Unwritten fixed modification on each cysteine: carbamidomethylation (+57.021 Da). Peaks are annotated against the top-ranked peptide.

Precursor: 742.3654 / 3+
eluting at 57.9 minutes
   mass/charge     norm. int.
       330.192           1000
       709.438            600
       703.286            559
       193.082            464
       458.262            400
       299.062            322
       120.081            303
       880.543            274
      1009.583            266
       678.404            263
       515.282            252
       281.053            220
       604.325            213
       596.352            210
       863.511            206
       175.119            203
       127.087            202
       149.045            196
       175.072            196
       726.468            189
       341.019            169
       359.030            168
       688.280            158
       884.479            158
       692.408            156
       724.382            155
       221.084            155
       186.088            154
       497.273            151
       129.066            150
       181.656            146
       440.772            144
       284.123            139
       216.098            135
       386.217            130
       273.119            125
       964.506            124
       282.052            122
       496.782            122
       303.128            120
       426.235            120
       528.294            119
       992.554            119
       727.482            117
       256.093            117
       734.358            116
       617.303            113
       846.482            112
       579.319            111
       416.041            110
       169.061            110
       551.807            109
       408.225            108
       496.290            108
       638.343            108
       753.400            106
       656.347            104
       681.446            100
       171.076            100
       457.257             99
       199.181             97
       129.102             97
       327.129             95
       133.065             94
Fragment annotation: y2 +SS (193.08); b3 +QTR (386.22); b5 +PI (596.35); b6 +L (709.44); b7 +K[+43.0058] (880.54); b7^2 (440.77); b8 +E (1009.58); y2-H2O (175.07); y3-H2O (303.13); b6-NH3 (692.41); b7-NH3 (863.51); b8-NH3 (992.55); b8-H2O^2 (496.29); b8-NH3^2 (496.78); b10-NH3^2 (604.33); a6 (681.45); SQG internal (273.12); immonium F (120.08)
Likeliest peptide: QTRPILK[+43.0058]EQSSSSFSQGQSS [toss-up]
Precursor neutral mass: 2224.074 Da

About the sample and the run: Organism: Mycobacterium tuberculosis H37Rv. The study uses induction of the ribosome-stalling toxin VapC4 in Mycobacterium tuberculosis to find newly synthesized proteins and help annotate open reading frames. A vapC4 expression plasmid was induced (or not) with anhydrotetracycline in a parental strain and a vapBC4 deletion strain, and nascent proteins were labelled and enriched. Protease for the digest: trypsin. The instrument was Orbitrap Eclipse.